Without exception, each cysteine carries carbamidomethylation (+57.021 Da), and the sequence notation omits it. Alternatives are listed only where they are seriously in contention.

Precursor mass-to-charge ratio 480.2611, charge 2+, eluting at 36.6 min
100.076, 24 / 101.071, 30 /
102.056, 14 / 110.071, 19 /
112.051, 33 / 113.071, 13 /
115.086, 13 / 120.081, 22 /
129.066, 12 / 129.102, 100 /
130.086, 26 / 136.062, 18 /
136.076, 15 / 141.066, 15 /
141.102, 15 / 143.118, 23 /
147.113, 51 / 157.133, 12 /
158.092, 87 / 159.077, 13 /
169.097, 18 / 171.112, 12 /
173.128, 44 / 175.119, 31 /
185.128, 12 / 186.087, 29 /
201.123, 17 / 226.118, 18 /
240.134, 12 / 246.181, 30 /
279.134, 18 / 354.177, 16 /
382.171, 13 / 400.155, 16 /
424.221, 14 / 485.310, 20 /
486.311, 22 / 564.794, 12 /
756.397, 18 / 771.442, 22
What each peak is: none
Peptide call: not identified
Observed mass: 958.508 Da

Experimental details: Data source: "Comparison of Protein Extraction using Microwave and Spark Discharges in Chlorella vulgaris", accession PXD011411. Sample: Chlorella vulgaris. Experimental condition: material: whole cells; treatment: spark discharge; extract: pellet; time: directly processed. The protease used was trypsin. Which instrument and fragmentation? Q Exactive and HCD.